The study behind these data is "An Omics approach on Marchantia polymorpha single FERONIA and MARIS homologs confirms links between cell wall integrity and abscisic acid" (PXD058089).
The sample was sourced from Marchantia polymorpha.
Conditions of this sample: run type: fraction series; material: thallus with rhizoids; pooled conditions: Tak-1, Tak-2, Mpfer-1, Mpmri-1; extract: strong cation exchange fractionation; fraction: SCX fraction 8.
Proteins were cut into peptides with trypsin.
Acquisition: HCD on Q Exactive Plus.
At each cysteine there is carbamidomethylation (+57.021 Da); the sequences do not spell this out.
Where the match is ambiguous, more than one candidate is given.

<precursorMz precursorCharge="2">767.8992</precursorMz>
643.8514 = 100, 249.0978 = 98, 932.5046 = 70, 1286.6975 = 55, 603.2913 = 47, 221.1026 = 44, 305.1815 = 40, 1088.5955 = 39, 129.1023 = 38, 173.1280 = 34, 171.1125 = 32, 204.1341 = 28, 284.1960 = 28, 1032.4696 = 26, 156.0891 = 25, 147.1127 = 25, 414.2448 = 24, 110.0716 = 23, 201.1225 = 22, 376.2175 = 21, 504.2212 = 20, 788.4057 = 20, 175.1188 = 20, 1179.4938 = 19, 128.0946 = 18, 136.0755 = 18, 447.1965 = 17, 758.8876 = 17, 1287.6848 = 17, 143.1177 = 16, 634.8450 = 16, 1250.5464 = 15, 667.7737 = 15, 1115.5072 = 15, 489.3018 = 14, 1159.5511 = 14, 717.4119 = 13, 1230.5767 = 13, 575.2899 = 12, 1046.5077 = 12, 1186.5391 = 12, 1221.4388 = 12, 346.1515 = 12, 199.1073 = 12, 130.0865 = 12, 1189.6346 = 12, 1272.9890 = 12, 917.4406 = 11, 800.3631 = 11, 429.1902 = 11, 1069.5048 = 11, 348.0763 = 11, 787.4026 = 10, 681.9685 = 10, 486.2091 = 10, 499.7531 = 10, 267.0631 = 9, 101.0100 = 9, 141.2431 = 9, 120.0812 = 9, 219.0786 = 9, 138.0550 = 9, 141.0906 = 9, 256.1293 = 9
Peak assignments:
- y(1) +K, 147.11
- y(2) +G, 204.13
- y(3) +T, 305.18
- y(4) +A, 376.22
- y(5) +L, 489.30
- y(7) +LD, 717.41
- y(9) +SQ, 932.50
- y(11) +GV, 1088.60
- y(12) +T, 1189.63
- y(13) +P, 1286.70
- y(13)(2+), 643.85
- b(2) +(pyro)-QH, 249.10
- b(3) +P, 346.15
- b(4) +T, 447.20
- b(5) +G, 504.22
- b(6) +V, 603.29
- y(1)-H2O, 129.10
- y(1)-NH3, 130.09
- y(13)-H2O(2+), 634.85
- b(4)-H2O, 429.19
- b(5)-H2O, 486.21
- b(8)-H2O, 800.36
- a(2), 221.10
- a(6), 575.29
- p-H2O(2+), 758.89
- int PT-CO, 171.11
- int PT, 199.11
- int PTG, 256.13
- imm. H, 110.07
Putative peptide: (pyro)-QHPTGVSQLDLATGK
Estimated confidence: very strong, 99%
Mods: cyclisation to pyroglutamate on the N-terminus | Formula: C66H107N19O23 | Calculated mass: 1533.7787 Da | Precursor mass error: +3.3 ppm | Matched intensity: 62% | Bonds covered: 11 of 14 | Observed mass: 1533.784 Da